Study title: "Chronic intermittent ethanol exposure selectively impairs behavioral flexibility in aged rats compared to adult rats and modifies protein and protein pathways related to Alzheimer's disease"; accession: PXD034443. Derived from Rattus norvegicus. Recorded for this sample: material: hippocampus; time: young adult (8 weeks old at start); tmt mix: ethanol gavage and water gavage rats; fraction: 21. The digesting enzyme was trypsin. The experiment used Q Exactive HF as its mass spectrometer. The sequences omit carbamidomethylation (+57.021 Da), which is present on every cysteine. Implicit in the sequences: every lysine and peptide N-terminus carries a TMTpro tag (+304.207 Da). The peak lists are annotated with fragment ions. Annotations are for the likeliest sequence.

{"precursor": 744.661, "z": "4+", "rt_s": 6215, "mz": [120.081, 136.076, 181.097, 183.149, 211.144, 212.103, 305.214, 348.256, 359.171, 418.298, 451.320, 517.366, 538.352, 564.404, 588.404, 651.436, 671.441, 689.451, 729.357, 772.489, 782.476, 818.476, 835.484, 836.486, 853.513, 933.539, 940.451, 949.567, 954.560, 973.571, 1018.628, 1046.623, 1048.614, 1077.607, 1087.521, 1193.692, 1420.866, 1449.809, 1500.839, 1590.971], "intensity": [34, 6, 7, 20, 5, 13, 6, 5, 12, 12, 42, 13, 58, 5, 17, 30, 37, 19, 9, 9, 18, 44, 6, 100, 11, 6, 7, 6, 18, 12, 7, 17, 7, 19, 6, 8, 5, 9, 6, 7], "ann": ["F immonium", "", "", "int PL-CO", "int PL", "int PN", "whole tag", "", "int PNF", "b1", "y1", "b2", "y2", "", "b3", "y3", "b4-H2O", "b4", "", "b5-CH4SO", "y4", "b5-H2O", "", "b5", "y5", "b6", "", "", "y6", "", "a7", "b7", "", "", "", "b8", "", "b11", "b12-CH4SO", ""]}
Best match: LVATM[Oxidation]PLFANADPNFVTAMLSK
Confidence in the match: near certain, 99%
Modifications: oxidation on M5
Monoisotopic mass: 2974.6157 Da
Share of listed intensity explained: 84%
Precursor neutral mass: 2974.615 Da